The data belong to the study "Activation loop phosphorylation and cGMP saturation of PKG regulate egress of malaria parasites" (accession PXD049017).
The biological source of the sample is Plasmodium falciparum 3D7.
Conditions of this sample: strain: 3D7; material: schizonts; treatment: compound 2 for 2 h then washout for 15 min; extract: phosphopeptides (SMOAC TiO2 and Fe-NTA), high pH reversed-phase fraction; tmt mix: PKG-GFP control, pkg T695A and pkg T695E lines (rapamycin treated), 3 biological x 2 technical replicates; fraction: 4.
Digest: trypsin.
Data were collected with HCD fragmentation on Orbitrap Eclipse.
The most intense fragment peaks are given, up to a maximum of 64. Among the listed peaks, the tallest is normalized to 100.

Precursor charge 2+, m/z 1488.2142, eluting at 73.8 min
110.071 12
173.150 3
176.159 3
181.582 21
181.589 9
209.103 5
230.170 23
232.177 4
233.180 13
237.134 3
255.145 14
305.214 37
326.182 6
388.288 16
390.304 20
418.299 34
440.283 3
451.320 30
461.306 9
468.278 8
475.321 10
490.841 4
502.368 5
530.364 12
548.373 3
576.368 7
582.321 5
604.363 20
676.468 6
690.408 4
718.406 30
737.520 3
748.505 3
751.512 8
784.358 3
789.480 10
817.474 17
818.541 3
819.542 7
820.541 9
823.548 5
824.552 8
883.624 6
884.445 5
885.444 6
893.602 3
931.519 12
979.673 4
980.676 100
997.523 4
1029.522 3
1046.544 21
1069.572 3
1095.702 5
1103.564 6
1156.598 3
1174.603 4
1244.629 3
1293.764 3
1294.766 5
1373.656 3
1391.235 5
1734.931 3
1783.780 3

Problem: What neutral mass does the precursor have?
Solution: Evaluating 2 × (m/z − 1.00728) gives 2974.414 Da.

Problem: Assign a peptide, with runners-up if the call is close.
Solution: (+304.21)-LGENVNDGAS(+79.97)ENS(+79.97)EDPK(+304.21)K(+304.21)
Probability correct: 99%

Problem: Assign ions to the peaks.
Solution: intact tag 305.214; a1 390.304; b1 418.299; y1 451.320; b2 475.321; internal PK(+304.21)-CO 502.368; internal PK(+304.21) 530.364; a3 576.368; b3 604.363; a4 690.408; b4 718.406; a5 789.480; b5 817.474; y2 883.624; b6 931.519; y3 980.676; b7-NH3 1029.522; b7 1046.544; y4 1095.702; b8 1103.564; b9-H2O 1156.598; b9 1174.603; y6-H3PO4 1293.764
Probably co-isolated: (+304.21)-YNTSNLASSSTTESSVSGLNTNEAHV (2+), giving y2 255.145; y3 326.182; b2 582.321; y7 784.358; b5 884.445; b6 997.523